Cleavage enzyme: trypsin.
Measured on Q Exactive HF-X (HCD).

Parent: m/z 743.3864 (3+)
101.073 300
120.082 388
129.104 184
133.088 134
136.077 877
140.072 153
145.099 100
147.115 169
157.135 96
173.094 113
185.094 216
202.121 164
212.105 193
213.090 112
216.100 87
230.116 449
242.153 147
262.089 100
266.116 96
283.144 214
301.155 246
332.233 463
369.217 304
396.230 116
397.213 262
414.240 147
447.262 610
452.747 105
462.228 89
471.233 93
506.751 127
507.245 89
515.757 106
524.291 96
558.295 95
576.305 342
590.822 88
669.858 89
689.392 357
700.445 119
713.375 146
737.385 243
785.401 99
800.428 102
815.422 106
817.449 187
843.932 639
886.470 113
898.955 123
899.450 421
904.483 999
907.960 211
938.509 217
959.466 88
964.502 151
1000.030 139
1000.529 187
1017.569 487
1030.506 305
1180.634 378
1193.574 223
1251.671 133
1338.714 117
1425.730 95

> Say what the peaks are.
147.115: y1 +K | 332.233: y3 +GK | 447.262: y4 +N(+0.98) | 576.305: y5 +E | 689.392: y6 +I | 817.449: y7 +Q | 904.483: y8 +S | 452.747: y8++ | 1017.569: y9 +L | 1180.634: y10 +Y | 590.822: y10++ | 1251.671: y11 +A | 1338.714: y12 +S | 669.858: y12++ | 1425.730: y13 +S | 713.375: y13++ | 815.422: y15++ +GF | 843.932: y16++ +G | 907.960: y17++ +Q | 964.502: y18++ +L | 1000.030: y19++ +A | 230.116: b2 +QT | 301.155: b3 +A | 414.240: b4 +L | 129.104: y1-H2O | 558.295: y5-H2O | 800.428: y7-NH3 | 886.470: y8-H2O | 898.955: y17-H2O++ | 899.450: y17-NH3++ | 212.105: b2-H2O | 213.090: b2-NH3 | 283.144: b3-H2O | 396.230: b4-H2O | 397.213: b4-NH3 | 524.291: b5-H2O | 785.401: b8-H2O | 959.466: b10-H2O | 1030.506: b11-H2O | 1193.574: b12-H2O | 101.073: a1 | 202.121: a2 | 737.385: parent-H2O+++ | 145.099: int. TA-CO | 173.094: int. TA | 216.100: int. SQ | 242.153: int. LQ | 120.082: F immonium | 136.077: Y immonium | 1000.529: y19++ iso1

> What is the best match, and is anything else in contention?
QTALQGGFSSAYLSQIEN(+0.98)GKK (almost certain)

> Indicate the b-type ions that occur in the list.
b2, b3 and b4.

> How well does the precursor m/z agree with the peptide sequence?
Against the calculated m/z of 743.3780, the error is +11.3 ppm.

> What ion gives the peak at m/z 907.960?
Ion y17++ is the peak at m/z 907.960: the last 17 residues (QGGFSSAYLSQIENGKK), charge 2+.